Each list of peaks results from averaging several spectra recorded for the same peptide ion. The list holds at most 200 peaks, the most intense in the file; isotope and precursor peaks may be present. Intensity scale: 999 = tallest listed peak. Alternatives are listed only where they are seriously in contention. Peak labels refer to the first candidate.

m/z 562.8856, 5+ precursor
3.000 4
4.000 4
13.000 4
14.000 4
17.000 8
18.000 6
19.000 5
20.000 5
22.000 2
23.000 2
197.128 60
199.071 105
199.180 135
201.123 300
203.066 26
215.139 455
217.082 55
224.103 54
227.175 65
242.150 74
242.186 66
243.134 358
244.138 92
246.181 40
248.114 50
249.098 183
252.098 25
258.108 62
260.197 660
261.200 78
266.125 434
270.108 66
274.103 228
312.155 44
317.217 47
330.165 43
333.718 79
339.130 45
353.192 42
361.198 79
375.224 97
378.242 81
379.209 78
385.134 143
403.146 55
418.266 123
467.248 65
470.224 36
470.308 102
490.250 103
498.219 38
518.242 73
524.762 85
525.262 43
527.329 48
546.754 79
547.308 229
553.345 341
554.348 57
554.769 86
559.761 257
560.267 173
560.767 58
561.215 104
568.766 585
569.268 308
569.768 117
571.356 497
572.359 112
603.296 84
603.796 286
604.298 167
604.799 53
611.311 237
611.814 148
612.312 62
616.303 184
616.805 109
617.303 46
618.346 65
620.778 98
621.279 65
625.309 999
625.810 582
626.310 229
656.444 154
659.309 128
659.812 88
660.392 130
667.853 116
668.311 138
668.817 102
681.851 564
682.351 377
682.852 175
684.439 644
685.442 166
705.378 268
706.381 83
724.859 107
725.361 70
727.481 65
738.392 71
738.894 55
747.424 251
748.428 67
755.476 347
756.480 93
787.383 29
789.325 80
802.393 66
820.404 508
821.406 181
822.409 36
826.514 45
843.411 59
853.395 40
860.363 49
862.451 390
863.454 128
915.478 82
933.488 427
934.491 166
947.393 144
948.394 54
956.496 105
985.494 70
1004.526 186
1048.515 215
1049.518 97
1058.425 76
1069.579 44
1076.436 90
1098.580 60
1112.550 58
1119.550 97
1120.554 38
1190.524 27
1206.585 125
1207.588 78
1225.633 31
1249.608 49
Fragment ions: 260.197 y2, 375.224 y3, 490.250 y4, 618.346 y5, 705.378 y6, 353.192 y6²⁺, 820.404 y7, 933.488 y8, 467.248 y8²⁺, 1048.515 y9, 524.762 y9²⁺, 1119.550 y10, 1206.585 y11, 603.796 y11²⁺, 668.311 y12²⁺, 724.859 y13²⁺, 266.125 b2, 379.209 b3, 518.242 b9²⁺, 568.766 b10²⁺, 1249.608 b11, 625.309 b11²⁺, 681.851 b12²⁺, 738.392 b13²⁺, 242.186 y2-H2O, 802.393 y7-H2O, 915.478 y8-H2O, 659.309 y12-H2O²⁺, 248.114 b2-H2O, 249.098 b2-NH3, 361.198 b3-H2O, 559.761 b10-H2O²⁺, 197.128 int TL-H2O, 199.071 int ES-H2O, 199.180 int LL-CO, 203.066 int DS, 215.139 int TL, 217.082 int ES, 227.175 int LL, 242.150 int QL, 243.134 int LE, 274.103 int SAD, 312.155 int LES-H2O, 330.165 int LES, 403.146 int ESAD, 244.138 int LE iso1, 261.200 y2 iso1, 525.262 y9²⁺ iso1, 560.267 b10-H2O²⁺ iso1, 560.767 b10-H2O²⁺ iso2, 569.268 b10²⁺ iso1, 569.768 b10²⁺ iso2, 604.298 y11²⁺ iso1, 604.799 y11²⁺ iso2, 625.810 b11²⁺ iso1, 626.310 b11²⁺ iso2, 659.812 y12-H2O²⁺ iso1, 668.817 y12²⁺ iso1, 682.351 b12²⁺ iso1, 682.852 b12²⁺ iso2, 706.381 y6 iso1, 725.361 y13²⁺ iso1, 738.894 b13²⁺ iso1, 821.406 y7 iso1, 822.409 y7 iso2, 934.491 y8 iso1, 1049.518 y9 iso1, 1120.554 y10 iso1, 1207.588 y11 iso1
What it could be:
#1 HQLC(+57.02)GDRPATLLLESADIDSKDDLK (confident, 98%)
Mods: carbamidomethylation on C4; Formula: C118H196N34O43S; Matched intensity: 61%

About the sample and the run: Species of origin: Escherichia coli. The experiment used HCD for fragmentation.